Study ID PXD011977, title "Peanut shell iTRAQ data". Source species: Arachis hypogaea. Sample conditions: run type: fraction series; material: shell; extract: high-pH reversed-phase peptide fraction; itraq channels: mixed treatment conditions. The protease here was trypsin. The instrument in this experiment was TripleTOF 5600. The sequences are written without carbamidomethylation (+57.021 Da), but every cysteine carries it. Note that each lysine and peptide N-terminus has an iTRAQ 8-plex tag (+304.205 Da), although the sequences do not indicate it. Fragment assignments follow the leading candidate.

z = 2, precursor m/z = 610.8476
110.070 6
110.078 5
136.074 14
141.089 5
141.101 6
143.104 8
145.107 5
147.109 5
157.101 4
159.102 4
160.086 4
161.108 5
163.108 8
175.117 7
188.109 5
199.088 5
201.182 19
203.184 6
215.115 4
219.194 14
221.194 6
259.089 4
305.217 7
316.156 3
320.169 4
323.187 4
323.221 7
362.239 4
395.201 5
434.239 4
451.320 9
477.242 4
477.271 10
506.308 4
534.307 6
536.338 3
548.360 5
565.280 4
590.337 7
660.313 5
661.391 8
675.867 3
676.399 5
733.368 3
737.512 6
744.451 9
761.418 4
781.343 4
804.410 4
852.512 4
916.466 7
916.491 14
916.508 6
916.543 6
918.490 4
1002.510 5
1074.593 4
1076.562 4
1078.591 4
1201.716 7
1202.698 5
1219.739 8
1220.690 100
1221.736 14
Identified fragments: 175.117 [y1] | 215.115 [y2-17] | 305.217 [cleaved tag] | 316.156 [y3-17] | 362.239 [b1] | 477.271 [b2] | 590.337 [b3] | 661.391 [b4] | 744.451 [y7]
Top candidate: GDLAVQTGR (90%)
PTMs: only the fixed ones
Elemental formula: C44[13C]7H89N16[15N]O17
Calculated mass: 1219.6828 Da
Precursor error: -1.7 ppm
Backbone bonds with an ion: 5 of 8
Measured neutral mass: 1219.681 Da
Order not shown by the fragments: V5-G8